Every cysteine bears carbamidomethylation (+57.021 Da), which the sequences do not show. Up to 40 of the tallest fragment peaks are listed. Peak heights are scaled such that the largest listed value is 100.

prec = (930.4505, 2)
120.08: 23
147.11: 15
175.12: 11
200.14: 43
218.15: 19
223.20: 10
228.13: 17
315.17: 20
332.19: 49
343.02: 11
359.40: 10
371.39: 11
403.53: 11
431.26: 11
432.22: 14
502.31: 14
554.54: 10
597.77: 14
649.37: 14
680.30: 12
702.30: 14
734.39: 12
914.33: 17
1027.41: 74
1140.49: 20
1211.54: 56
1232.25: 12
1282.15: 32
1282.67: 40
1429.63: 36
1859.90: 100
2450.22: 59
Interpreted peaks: {"147.11": "y(1) +K", "218.15": "y(2) +A", "332.19": "y(3) +N", "431.26": "y(4) +V", "649.37": "y(6) +FA", "734.39": "y(14)++", "914.33": "b(8)", "1027.41": "b(9) +I", "1140.49": "b(10) +I", "1211.54": "b(11) +A", "200.14": "y(2)-H2O", "315.17": "y(3)-NH3", "1859.90": "precursor", "432.22": "int. FAVN", "120.08": "Imm-F"}
Proposed peptide: NYDGPHDDIIAFAVNAK
Match confidence: 99%
Runners-up: n/a
Modifications: none
Formula: C83H122N22O27
Calculated monoisotopic mass: 1858.8850 Da
Share of listed intensity explained: 60%
Protein match: Glycosyltransferase 25 family member (LOC113504615, A0A7E5WRB4)
Position in protein: 240-256
Protein's organism: Trichoplusia ni
Residues the ladder does not order: N1-D3, G4-D8, F12-A13

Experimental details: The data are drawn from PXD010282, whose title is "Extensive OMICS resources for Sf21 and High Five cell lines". The study's record names Spodoptera frugiperda and Trichoplusia ni. Digestion protease: trypsin. The peak lists were processed by MaxQuant, which moves fragments of known charge to their 1+ m/z.